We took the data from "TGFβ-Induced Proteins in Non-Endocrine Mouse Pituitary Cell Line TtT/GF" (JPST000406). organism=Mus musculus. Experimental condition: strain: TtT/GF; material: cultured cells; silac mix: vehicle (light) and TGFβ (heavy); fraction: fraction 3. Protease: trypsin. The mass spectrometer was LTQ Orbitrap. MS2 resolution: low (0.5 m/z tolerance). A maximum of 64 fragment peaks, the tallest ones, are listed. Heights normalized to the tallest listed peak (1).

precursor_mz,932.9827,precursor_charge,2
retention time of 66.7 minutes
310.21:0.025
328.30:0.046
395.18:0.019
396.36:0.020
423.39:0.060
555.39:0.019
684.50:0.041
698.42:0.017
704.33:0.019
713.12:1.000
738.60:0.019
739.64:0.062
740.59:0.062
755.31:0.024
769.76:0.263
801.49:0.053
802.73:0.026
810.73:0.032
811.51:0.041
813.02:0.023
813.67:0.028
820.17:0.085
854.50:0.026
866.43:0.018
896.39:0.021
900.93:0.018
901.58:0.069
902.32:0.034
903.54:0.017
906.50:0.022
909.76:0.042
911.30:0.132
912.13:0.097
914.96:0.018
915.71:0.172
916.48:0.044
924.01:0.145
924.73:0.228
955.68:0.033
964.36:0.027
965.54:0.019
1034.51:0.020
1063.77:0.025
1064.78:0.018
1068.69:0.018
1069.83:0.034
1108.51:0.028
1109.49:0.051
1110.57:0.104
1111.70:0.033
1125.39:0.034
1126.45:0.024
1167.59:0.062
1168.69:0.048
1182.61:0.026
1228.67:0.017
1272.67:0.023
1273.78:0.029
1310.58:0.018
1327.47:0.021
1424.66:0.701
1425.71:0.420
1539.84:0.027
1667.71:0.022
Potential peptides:
#1 LLTLPC[Carbamidomethyl]GPAEEEFVQR[Label:13C(6)] (99%)
Modified residues: carbamidomethylation on C6 and a heavy SILAC label on R16 | Elemental formula: C76[13C]6H131N21O26S | Monoisotopic mass: 1863.9496 Da | Error: +0.7 ppm | From protein: Small ribosomal subunit protein uS9m (Mrps9, Q9D7N3) | Protein positions: 222-237 | Species: Mus musculus | Residues whose order the peaks leave open: P8-E11, F13-R16
Matched peaks:
555.39	y4
684.50	y5 +E
1110.57	y9
1167.59	y10 +G
1327.47	y11 +C[Carbamidomethyl]
1424.66	y12 +P
713.12	y12++
769.76	y13++ +L
820.17	y14++ +T
328.30	b3 +LLT
698.42	b6 +LPC[Carbamidomethyl]
755.31	b7 +G
310.21	b3-H2O
423.39	b4-H2O
906.50	b9-NH3
1034.51	b10-H2O
924.01	precursor-H2O++
1111.70	y9 isotope
1168.69	y10 isotope
1425.71	y12 isotope